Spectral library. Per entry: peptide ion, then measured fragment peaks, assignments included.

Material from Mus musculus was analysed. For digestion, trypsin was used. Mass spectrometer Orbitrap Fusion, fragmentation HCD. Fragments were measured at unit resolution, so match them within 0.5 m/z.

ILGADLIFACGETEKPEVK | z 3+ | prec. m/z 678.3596
129.09 24 y1-H2O
136.05 11
147.15 13 y1
159.10 12
175.10 10
199.17 100 a2
200.15 13
201.12 10
227.15 38 b2
244.10 19
246.23 17 y2
284.13 19 b3
327.17 7 a4
329.16 18
342.12 7
355.17 7 b4
357.18 42 y3-H2O
358.22 9
425.27 9
442.24 16 a5
470.25 28 b5
471.19 7 b5+i
472.31 33 y4
473.32 9 y4+i
508.48 9
559.29 10
560.43 12 y10(2+) or y15(3+)
572.12 8
583.31 12 b6
595.86 12 y11(2+)
600.40 11 y5
617.39 11
645.28 9
646.37 12
669.59 46 y12(2+)
725.70 11
726.47 16
746.44 12
782.57 14 y14(2+)
789.84 10
791.53 10
811.93 9
821.08 9 b16-H2O(2+)
830.51 12 y7
831.51 11
840.07 18 y15(2+)
859.48 21
904.16 76 y17(2+)
905.01 19
959.51 10 y8
960.70 28 y18(2+)
961.52 9
980.56 7
1016.52 20 y9
1017.56 8
1029.58 10
1119.55 37 y10
1120.47 16 y10+i
1142.68 8
1190.57 29 y11
1191.58 19 y11+i
1337.62 55 y12
1338.64 35 y12+i
1339.63 15
Match confidence: 99%

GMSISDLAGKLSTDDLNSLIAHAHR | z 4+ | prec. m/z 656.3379
136.09 27
161.09 52 a2
173.12 42
175.11 25 y1
185.16 19
189.08 31 b2
201.15 24
213.12 9
258.14 22 b3-H2O
260.72 19 y4(2+)
276.08 18 b3
296.27 10 y5(2+) or b6(2+)
312.20 12 y2
316.13 17
343.16 13
353.72 27
371.20 11 b4-H2O
383.29 20 y3
401.11 7
403.26 7
452.49 9
472.32 10
498.24 9
499.26 10
509.96 13 y9(2+)
520.31 22 y4
563.18 11
566.54 17 y10(2+)
591.34 41 y5
592.27 12 y5+i
605.24 22
640.89 17
652.35 14
678.41 28 y19(3+)
704.41 33 y6 or b7
706.46 36
745.54 95 y21(3+)
746.24 46 b15(2+)
775.62 39 y14(2+)
783.30 33 y22(3+)
800.50 19 y7-NH3
806.40 17
812.46 100 y23(3+)
813.42 20
831.73 29
832.58 23
901.62 10
904.52 13 y8
924.70 36 y17(2+)
925.60 12
960.20 28 y18(2+) or b19(2+)
978.57 10
1001.64 8 y9-NH3
1014.66 7
1015.59 7
1016.56 10 b20(2+) or y19(2+)
1018.49 14 y9
1086.50 6
1103.47 7
1104.51 6
1117.52 10 y21(2+)
1118.15 17
1125.61 7
1130.83 5
Match confidence: 99%

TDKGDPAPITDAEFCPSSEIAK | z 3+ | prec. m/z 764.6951
129.11 19 y1-H2O
147.05 10 y1
159.14 22
169.16 9
183.17 21
187.13 16
201.08 12 y2-NH3
211.16 16
217.11 18 b2
218.19 13 y2
251.08 10
294.26 11
312.18 14
343.26 8 b7(2+)
366.32 40 y7(2+)
391.79 46 b8(2+)
401.22 10
409.24 11
427.28 19
469.29 11
487.89 10
498.51 18
517.28 29 b5
544.37 16
547.34 15 y5
556.49 17 b11(2+)
585.33 11
591.92 21 b12(2+)
614.49 10
627.19 32
634.35 11 y6
656.49 21 b13(2+)
685.35 93 b7
686.33 38 b7+i
731.45 100 y7
732.42 35 y7+i
758.73 13 precursor-H2O(3+)
795.36 12 y15-H2O(2+)
834.41 67 y8
835.38 31 y8+i
836.43 20
843.48 14
895.45 30 b9
896.46 20 b9+i
981.48 82 y9
982.46 36 y9+i
983.51 19
996.62 8 b10
1001.48 9
1039.58 14
1040.60 11
1053.64 10
1110.51 36 y10
1111.53 34
1112.55 14
1181.55 15 y11
1182.53 19 b12
1183.55 12 b12+i
1296.57 13 y12
1297.55 10 y12+i
1311.57 19 b13
1312.59 11 b13+i
1397.65 11 y13
1398.61 8 y13+i
Match confidence: 99%

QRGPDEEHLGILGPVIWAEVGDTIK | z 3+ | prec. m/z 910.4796
129.12 8 y1-H2O
136.17 9
175.12 8
201.10 10
203.14 13
212.16 10
231.11 9
286.12 8
288.23 12
300.19 8
311.20 8
461.48 14
466.54 12
475.23 26 b8(2+)
475.90 18
522.31 60
523.25 26
531.97 32 b9(2+)
551.52 15
560.43 100 b10(2+)
594.50 14
602.96 43
608.51 15
616.99 79 b11(2+)
628.44 23
664.61 24 y12(2+) or b12-H2O(2+)
673.56 53 b12(2+)
702.09 47 b13(2+)
703.13 10
761.48 11 y7
783.16 12
786.24 12
791.59 13
800.13 32 b15(2+)
813.72 20
832.62 44 y8
833.51 17 y8+i
856.68 30 b16(2+)
878.23 20
904.51 33 precursor-H2O(3+)
905.35 32
942.15 85
998.78 31
1016.50 15
1018.57 39 y9
1019.51 17 y9+i
1049.83 10 b19(2+)
1056.18 31
1057.16 15
1112.71 13
1115.49 12
1131.62 16 y10
1132.57 15
1140.94 19
1141.69 22
1215.01 9
1246.41 10
1254.84 8
1327.76 27 y12
1328.70 24 y12+i
1329.68 12
1361.54 10
1384.71 38 y13
1385.73 30 y13+i
Match confidence: 99%

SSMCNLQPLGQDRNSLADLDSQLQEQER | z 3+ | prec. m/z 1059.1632
129.09 2
175.07 4
228.15 2
235.05 2
242.12 2
288.10 3 b3-H2O
331.15 2
349.07 2
356.10 2
409.15 3 b4
432.18 3 y3
462.11 3
478.21 2
488.17 2
505.13 2 b5-H2O
506.10 6 b5-NH3
507.15 2 b5-NH3+i
523.19 3 b5
561.23 3 y4
591.25 4
618.19 4 b6-H2O
619.22 7 b6-NH3
636.24 10 b6
637.21 4 b6+i
689.39 4 y5
690.34 4
729.26 3
730.34 2
746.34 3 b7-H2O
747.33 6 b7-NH3
748.34 3 b7-NH3+i
764.35 4 b7
802.42 5 y6
803.40 2 y6+i
841.96 2
930.40 3 y7
951.78 5
952.59 3
953.54 2
957.56 3
981.46 2
1010.49 3
1017.52 9 y8
1018.55 6 y8+i
1053.74 4
1101.78 15 y19(2+)
1102.65 7
1132.53 6 y9
1133.53 5 y9+i
1197.86 8 y21-H2O(2+)
1198.77 14
1206.94 100 y21(2+)
1207.59 49
1208.21 28
1262.86 16
1270.90 13 y22(2+)
1271.75 13
1327.42 6
1328.29 7
1360.66 3 y11
1384.42 4 y24(2+)
1385.26 3
1395.67 3
1436.26 3
Match confidence: 99%